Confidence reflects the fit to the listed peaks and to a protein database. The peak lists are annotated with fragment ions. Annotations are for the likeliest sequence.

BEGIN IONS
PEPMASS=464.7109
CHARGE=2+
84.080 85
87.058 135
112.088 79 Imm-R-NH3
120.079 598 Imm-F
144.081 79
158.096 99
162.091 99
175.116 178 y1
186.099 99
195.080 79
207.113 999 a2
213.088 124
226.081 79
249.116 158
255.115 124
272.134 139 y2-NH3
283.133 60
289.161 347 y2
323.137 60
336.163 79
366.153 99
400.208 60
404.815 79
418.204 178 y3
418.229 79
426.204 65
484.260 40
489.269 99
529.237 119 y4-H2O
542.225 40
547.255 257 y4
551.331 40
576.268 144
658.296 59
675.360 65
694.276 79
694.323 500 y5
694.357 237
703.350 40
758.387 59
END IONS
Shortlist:
* SFFEENR 99%
PTMs: none; Elemental formula: C41H57N11O14; Calculated mass: 927.4086 Da; Precursor mass error: -1.5 ppm; Matched intensity: 56%; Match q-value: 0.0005; Order not shown by the fragments: S1-F2

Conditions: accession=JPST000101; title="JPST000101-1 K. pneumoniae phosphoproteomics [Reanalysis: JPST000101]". Organism: Klebsiella pneumoniae. Conditions of this sample: extract: phosphopeptide enrichment. Digested with trypsin. Instrument | TripleTOF 5600.